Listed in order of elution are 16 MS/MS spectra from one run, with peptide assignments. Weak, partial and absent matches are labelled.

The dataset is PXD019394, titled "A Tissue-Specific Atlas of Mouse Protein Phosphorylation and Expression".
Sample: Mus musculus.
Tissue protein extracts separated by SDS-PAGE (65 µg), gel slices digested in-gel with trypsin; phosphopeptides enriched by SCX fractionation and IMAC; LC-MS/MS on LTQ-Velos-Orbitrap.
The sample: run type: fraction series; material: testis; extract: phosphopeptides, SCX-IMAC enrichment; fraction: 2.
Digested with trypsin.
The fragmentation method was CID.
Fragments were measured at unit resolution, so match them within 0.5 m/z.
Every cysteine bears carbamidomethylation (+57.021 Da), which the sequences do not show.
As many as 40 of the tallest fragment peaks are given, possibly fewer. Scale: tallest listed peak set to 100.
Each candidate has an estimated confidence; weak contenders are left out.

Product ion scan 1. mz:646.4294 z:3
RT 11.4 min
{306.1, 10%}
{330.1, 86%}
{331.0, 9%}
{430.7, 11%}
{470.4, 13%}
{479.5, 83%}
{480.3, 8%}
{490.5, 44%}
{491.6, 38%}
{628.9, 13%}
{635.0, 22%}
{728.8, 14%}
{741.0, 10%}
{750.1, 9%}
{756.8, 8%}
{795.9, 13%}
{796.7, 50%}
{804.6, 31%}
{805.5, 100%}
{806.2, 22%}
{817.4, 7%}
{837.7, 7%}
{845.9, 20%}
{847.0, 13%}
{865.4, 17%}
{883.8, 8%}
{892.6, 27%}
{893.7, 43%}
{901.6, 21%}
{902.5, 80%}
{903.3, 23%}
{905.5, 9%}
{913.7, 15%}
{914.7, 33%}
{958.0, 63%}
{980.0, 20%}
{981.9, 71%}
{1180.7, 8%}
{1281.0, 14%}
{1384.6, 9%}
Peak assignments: none made
Proposed sequence: no reliable match
Precursor neutral mass: 1936.266 Da

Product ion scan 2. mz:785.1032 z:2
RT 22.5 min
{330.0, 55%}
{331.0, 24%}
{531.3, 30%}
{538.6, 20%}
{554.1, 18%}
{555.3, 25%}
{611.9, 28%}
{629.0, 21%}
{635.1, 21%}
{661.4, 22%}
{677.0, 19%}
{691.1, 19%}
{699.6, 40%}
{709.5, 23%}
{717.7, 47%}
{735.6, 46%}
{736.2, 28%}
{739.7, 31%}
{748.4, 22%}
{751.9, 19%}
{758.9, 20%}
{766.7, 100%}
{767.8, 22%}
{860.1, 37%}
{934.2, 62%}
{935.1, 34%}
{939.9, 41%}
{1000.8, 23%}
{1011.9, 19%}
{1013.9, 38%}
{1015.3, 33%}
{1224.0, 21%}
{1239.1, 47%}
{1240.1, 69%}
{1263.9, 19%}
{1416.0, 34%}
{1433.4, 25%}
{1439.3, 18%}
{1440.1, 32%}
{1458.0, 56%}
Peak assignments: none made
Proposed sequence: no reliable match
Precursor neutral mass: 1568.192 Da

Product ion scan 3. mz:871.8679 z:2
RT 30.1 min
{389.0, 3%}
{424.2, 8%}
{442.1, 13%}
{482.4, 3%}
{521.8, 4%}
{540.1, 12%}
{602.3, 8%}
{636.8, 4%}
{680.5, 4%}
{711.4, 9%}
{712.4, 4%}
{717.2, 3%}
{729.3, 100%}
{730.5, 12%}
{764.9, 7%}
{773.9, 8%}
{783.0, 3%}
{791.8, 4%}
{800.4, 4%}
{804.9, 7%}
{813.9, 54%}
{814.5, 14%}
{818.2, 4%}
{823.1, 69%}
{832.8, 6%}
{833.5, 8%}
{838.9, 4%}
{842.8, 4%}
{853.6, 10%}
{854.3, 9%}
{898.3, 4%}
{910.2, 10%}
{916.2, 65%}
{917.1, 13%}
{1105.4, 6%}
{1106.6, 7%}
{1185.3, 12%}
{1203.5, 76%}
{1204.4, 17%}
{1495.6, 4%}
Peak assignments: b5-H3PO4 442.1, b5 540.1, y11^2+ 602.3, y7-H2O 711.4, b7-NH3 717.2, y7 729.3, y7 iso1 730.5, p-H3PO4^2+ 823.1, b8 833.5, y8 910.2, b9-H3PO4 916.2, b9-H3PO4 iso1 917.1, y11-H3PO4 1105.4, y10 1106.6, y11 1203.5, y11 iso1 1204.4, b14 1495.6
Proposed sequence: T[Phospho]PSSSPPVT[Phospho]PPASETK
ID confidence: 0.40
Alternative assignments: TPS[Phospho]SSPPVT[Phospho]PPASETK (0.25); TPSSS[Phospho]PPVT[Phospho]PPASETK (0.10); TPSS[Phospho]SPPVT[Phospho]PPASETK (0.05)
From protein: Denticleless protein homolog (Dtl, Q3TLR7); Position in protein: 507-522; Taxon: Mus musculus; Precursor neutral mass: 1741.721 Da

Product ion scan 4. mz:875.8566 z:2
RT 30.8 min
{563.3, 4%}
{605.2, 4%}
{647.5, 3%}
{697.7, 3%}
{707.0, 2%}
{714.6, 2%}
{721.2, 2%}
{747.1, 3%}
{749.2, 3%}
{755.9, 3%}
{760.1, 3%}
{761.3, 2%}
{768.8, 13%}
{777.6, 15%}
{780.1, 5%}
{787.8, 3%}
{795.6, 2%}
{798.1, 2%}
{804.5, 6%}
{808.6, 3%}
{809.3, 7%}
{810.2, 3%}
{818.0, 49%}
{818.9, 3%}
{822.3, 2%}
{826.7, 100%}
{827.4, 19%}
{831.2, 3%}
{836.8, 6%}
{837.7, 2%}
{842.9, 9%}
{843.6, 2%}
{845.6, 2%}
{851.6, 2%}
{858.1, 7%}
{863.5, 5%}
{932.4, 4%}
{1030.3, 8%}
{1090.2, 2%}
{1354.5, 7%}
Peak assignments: y5 563.3, b7 721.2, y7 749.2, y14-H3PO4^2+ 755.9, p-H3PO4^2+ 826.7, y8 863.5, y9-H3PO4 932.4, y9 1030.3, b11-H3PO4 1090.2, y12 1354.5
Proposed sequence: AASS[Phospho]PNLS[Phospho]NGETESVK
ID confidence: 0.75
Alternative assignments: AAS[Phospho]SPNLS[Phospho]NGETESVK (0.05)
Precursor neutral mass: 1749.699 Da

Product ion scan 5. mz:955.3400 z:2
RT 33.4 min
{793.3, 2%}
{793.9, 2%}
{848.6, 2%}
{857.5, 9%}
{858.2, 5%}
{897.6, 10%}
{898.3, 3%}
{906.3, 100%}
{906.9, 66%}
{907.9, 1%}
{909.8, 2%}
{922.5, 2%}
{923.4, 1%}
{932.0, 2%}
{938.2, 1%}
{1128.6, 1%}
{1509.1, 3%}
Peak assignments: none made
Proposed sequence: unidentified
Precursor neutral mass: 1908.665 Da

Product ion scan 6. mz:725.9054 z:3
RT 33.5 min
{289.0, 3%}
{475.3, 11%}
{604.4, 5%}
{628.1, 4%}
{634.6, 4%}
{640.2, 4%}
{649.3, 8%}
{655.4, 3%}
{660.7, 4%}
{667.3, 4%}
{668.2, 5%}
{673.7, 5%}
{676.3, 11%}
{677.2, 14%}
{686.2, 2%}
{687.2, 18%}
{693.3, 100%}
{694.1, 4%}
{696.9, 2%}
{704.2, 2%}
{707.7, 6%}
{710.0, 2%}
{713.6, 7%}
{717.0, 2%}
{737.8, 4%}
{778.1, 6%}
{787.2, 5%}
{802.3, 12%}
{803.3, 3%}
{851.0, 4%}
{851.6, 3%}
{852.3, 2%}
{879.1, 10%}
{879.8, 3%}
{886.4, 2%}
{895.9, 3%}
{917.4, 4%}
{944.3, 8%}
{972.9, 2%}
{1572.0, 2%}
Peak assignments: y5 475.3, y6 604.4, y11-H2O^2+ 640.2, y11^2+ 649.3, p-H3PO4^3+ 693.3, b12-H3PO4^2+ 737.8, b13-H3PO4^2+ 802.3, b14^2+ 879.8, y9-H3PO4 917.4, b15^2+ 944.3, b16^2+ 972.9
Proposed sequence: IACEEEFS[Phospho]DS[Phospho]DEEGEGGR
ID confidence: 0.90
Intensity explained: 54%; From protein: Histone deacetylase 1 (Hdac1, O09106); Position in protein: 414-431; Taxon: Mus musculus; Precursor neutral mass: 2174.694 Da; Stretches of unproven order: I1-F7, S8-E12, G17-R18

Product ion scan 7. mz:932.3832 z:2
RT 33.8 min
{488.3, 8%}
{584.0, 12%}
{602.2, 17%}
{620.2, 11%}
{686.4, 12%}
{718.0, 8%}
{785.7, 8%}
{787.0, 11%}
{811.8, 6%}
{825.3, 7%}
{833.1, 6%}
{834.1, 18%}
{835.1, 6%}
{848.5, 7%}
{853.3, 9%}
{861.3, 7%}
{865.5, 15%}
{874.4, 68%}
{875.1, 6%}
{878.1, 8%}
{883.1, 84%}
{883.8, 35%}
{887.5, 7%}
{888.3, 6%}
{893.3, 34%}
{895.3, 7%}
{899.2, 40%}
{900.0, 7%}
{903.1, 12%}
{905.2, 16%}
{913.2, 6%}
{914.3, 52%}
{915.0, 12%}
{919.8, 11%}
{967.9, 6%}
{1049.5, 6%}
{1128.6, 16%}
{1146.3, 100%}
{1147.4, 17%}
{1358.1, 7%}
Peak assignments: y4 488.3, b7-H3PO4 620.2, y6 686.4, b7 718.0, y14^2+ 787.0, y7 853.3, p-H3PO4^2+ 883.1, b9-NH3 895.3, b10-H3PO4 913.2, y9 1049.5, y10-H2O 1128.6, y10 1146.3, y10 iso1 1147.4
Proposed sequence: FGSTGS[Phospho]TPPVS[Phospho]PTPSER
ID confidence: 0.30
Alternative assignments: FGSTGST[Phospho]PPVS[Phospho]PTPSER (0.25); FGS[Phospho]TGSTPPVS[Phospho]PTPSER (0.15); FGST[Phospho]GSTPPVS[Phospho]PTPSER (0.15)
Precursor neutral mass: 1862.752 Da

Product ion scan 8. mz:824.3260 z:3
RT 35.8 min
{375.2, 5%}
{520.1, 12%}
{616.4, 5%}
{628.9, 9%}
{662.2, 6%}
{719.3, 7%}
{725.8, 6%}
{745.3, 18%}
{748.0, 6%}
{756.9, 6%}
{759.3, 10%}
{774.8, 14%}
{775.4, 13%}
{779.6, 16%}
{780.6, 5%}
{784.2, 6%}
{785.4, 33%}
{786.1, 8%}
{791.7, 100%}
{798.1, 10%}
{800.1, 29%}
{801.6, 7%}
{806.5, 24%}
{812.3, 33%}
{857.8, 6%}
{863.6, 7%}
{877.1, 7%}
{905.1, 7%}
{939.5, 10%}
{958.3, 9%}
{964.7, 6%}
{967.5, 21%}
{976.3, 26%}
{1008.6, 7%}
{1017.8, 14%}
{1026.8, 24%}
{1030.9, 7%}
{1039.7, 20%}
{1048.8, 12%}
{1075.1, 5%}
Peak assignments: y3 375.2, b5 520.1, y11^2+ 616.4, y6 662.2, y7 719.3, b7 745.3, b14-H3PO4^2+ 784.2, p-H3PO4^3+ 791.7, y8 806.5, b15^2+ 877.1, b9 958.3, y17-H2O^2+ 967.5, y17^2+ 976.3, y18^2+ 1026.8, b19^2+ 1048.8
Proposed sequence: SPAYTPQNVDS[Phospho]ES[Phospho]ESGSSIAER
ID confidence: 0.65
Precursor neutral mass: 2469.956 Da

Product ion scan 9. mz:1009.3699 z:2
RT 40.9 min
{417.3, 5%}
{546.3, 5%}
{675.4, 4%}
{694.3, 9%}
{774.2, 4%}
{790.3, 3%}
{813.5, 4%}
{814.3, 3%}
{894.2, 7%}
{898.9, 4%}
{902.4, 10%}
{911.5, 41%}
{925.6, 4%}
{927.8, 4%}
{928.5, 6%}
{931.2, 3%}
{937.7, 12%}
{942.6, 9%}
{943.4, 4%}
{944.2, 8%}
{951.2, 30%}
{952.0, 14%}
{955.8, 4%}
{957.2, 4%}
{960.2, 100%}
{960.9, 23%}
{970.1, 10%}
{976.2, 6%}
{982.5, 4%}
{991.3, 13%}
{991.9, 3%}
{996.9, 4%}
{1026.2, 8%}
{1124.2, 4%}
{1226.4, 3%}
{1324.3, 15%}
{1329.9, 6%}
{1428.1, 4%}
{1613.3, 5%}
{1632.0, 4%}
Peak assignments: y3 417.3, y4 546.3, y5 675.4, b6 694.3, y6 790.3, b8 894.2, y7 957.2, p-H3PO4^2+ 960.2, y8-H3PO4 1026.2, y8 1124.2, y10-H3PO4 1226.4, y10 1324.3, y13 1613.3
Proposed sequence: FEQSSDSIS[Phospho]S[Phospho]DEEELR
ID confidence: 0.95
Intensity explained: 41%; From protein: RUN domain-containing protein 3B (Rundc3b, Q6PDC0); Position in protein: 208-223; Taxon: Mus musculus; Precursor neutral mass: 2016.725 Da; Stretches of unproven order: F1-Q3, S4-D6, S7-I8, E14-R16

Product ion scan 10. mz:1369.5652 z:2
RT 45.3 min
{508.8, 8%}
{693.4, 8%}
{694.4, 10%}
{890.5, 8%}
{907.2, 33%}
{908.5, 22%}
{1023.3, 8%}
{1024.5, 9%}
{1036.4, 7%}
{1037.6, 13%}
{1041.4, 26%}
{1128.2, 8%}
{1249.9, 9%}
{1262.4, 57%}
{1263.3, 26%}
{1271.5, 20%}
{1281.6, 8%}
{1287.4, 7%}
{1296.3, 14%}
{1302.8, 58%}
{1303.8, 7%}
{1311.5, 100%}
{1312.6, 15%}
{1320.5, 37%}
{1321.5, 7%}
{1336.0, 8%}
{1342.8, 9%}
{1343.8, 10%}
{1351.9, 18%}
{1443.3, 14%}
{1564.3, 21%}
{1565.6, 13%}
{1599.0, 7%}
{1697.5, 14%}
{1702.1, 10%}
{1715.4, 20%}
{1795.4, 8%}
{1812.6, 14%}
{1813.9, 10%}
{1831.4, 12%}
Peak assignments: b8-H2O 693.4, y7 907.2, b11-H2O 1023.3, b11-NH3 1024.5, y8 1036.4, b11 1041.4, y10 1262.4, y10 iso1 1263.3, p-H3PO4^2+ 1320.5, y11 1443.3, y13 1697.5, b17 1831.4
Proposed sequence: LAALALASSENSS[Phospho]T[Phospho]PEECEEVNEK
ID confidence: 0.35
Alternative assignments: LAALALASSENS[Phospho]ST[Phospho]PEECEEVNEK (0.25); LAALALASSENS[Phospho]S[Phospho]TPEECEEVNEK (0.10); LAALALASS[Phospho]ENSST[Phospho]PEECEEVNEK (0.05)
Precursor neutral mass: 2737.116 Da

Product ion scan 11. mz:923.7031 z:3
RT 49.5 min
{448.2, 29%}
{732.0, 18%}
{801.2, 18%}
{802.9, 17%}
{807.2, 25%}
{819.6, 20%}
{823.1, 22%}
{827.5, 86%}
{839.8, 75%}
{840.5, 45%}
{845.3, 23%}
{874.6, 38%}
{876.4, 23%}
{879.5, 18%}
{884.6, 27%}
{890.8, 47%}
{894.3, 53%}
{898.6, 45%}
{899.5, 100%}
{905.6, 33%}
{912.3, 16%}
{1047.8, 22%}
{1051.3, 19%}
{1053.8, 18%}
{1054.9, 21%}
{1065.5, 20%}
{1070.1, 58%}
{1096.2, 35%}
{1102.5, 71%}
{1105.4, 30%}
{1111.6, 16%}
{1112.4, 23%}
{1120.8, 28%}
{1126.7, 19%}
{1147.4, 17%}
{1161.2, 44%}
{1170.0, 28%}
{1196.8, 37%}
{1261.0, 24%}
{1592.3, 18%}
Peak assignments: y4 448.2, b12^2+ 732.0, y8 876.4, p-H3PO4^3+ 890.8, b16-H3PO4^2+ 898.6, y16^2+ 912.3, b20-H3PO4^2+ or b19^2+ 1112.4, b20^2+ 1161.2, y20-H2O^2+ 1170.0, b21^2+ 1196.8
Proposed sequence: ALDIS[Phospho]LSS[Phospho]EEEEEGDEEEAVAETK
ID confidence: 0.20
Alternative assignments: ALDIS[Phospho]LS[Phospho]SEEEEEGDEEEAVAETK (0.20); ALDISLS[Phospho]S[Phospho]EEEEEGDEEEAVAETK (0.20)
Precursor neutral mass: 2768.087 Da

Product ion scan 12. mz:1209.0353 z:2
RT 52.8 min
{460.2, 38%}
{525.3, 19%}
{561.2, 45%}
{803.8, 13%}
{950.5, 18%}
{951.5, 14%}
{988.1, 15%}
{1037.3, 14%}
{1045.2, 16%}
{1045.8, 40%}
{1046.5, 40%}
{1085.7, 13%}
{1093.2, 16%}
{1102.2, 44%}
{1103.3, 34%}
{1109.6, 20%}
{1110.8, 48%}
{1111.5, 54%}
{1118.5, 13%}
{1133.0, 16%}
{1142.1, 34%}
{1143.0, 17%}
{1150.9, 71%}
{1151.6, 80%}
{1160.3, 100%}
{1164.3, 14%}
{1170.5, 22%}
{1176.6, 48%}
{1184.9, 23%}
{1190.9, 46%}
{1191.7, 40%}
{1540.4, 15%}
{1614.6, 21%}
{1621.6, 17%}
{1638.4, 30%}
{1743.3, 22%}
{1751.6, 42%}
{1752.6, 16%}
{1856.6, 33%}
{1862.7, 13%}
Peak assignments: y4 460.2, y5 561.2, b9 950.5, y18^2+ 1045.8, y9 1046.5, p-H3PO4^2+ 1160.3, y14-H3PO4 1540.4, b14 1614.6, y14-NH3 1621.6, y14 1638.4, y15 1751.6, y15 iso1 1752.6, b16 1856.6, y16-H2O 1862.7
Proposed sequence: LVNPLELGNSS[Phospho]S[Phospho]QDEITTPSR
ID confidence: 0.45
Alternative assignments: LVNPLELGNS[Phospho]SS[Phospho]QDEITTPSR (0.35); LVNPLELGNS[Phospho]S[Phospho]SQDEITTPSR (0.15)
From protein: Synaptonemal complex protein 2 (Sycp2, Q9CUU3); Position in protein: 447-467; Taxon: Mus musculus; Precursor neutral mass: 2416.056 Da

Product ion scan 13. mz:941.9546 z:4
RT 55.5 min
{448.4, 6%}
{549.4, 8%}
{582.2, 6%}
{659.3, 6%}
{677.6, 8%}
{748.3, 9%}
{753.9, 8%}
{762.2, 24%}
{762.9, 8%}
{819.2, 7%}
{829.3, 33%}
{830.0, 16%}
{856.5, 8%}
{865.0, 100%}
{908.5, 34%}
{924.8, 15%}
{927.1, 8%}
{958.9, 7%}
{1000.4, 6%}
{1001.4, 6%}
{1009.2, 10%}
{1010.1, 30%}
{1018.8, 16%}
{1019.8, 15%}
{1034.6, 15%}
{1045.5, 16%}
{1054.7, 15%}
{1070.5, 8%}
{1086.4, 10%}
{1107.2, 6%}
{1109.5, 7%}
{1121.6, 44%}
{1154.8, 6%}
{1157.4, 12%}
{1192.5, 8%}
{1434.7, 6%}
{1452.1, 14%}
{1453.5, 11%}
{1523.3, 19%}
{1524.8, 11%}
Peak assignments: y3 448.4, y4 549.4, y12^2+ 659.3, y16^2+ 829.3, y17^2+ 865.0, y18^2+ 908.5, b19^2+ 924.8, y19^2+ 958.9, b21-H2O^2+ 1010.1, b21^2+ 1018.8, b22-H2O^2+ 1045.5, b22^2+ 1054.7, y22^2+ 1121.6, y23^2+ 1157.4, b15-H2O 1434.7
Proposed sequence: LAS[Phospho]PSGSTSSGLEVVAPEVTSAPVSGPGILDDSATICR
ID confidence: 0.45
Alternative assignments: LASPS[Phospho]GSTSSGLEVVAPEVTSAPVSGPGILDDSATICR (0.10); LASPSGS[Phospho]TSSGLEVVAPEVTSAPVSGPGILDDSATICR (0.10); LASPSGSTS[Phospho]SGLEVVAPEVTSAPVSGPGILDDSATICR (0.10)
Precursor neutral mass: 3763.789 Da

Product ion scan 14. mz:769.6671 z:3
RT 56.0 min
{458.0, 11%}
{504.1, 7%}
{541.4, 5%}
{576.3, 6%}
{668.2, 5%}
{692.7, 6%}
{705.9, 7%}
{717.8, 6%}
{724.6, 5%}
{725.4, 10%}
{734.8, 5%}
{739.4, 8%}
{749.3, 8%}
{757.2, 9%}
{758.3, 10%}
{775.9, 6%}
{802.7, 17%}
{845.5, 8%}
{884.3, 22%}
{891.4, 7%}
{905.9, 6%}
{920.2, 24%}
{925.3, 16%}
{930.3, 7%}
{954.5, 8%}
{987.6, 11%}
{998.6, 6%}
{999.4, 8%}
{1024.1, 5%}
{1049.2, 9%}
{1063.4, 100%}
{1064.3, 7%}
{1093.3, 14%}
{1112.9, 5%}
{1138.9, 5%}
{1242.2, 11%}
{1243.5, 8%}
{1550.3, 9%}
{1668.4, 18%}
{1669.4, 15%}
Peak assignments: b4 458.0, y6 757.2, b13^2+ 775.9, b8 884.3, b15^2+ 905.9, y7 920.2, b16-H2O^2+ 954.5, y8 1049.2, b18^2+ 1063.4, b13 1550.3
Proposed sequence: ACLLPETVNMEEYPYDAEY
ID confidence: 0.90
Intensity explained: 44%; From protein: Aldose reductase-related protein 2 (Akr1b8, P45377); Position in protein: 298-316; Taxon: Mus musculus; Precursor neutral mass: 2305.979 Da; Stretches of unproven order: A1-L4, P5-V8, N9-E11, P14-Y15, D16-E18

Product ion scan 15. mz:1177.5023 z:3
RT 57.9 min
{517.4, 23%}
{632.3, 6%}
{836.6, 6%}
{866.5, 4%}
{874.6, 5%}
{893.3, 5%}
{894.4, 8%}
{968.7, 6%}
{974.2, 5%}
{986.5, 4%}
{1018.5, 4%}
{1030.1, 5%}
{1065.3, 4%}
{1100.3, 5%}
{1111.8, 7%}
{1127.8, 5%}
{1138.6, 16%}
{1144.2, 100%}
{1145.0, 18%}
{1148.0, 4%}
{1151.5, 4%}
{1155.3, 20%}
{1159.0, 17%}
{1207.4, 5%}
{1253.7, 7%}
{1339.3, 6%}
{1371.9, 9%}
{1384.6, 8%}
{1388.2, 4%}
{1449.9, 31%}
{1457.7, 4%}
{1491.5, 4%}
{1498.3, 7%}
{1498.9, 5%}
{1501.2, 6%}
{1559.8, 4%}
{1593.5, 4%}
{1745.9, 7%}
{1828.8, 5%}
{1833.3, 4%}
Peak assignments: y5 517.4, y6 632.3, b18^2+ 986.5, b21^2+ 1151.5, b25-H2O^2+ 1384.6, b26^2+ 1449.9, b27-H2O^2+ 1498.9, y14 1559.8, b16 1745.9
Proposed sequence: APSS[Phospho]DLDTDAEGDDFELLDQSELNQLDPASSR
ID confidence: 0.25
Alternative assignments: APS[Phospho]SDLDTDAEGDDFELLDQSELNQLDPASSR (0.25); APSSDLDT[Phospho]DAEGDDFELLDQSELNQLDPASSR (0.10)
Precursor neutral mass: 3529.485 Da

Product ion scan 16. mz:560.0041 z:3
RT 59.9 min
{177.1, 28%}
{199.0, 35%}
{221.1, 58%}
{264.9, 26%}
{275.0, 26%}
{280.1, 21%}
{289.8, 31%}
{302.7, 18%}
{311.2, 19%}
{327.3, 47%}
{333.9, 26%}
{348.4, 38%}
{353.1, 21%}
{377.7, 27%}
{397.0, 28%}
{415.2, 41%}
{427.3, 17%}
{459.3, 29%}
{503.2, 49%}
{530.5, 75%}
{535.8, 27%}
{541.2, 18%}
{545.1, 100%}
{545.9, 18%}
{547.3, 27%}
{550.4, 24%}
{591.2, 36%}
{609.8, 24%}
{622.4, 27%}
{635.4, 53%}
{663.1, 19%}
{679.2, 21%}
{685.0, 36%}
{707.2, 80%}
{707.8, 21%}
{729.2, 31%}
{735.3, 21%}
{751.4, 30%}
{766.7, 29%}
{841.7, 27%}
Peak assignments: none made
Proposed sequence: no reliable match
Precursor neutral mass: 1676.990 Da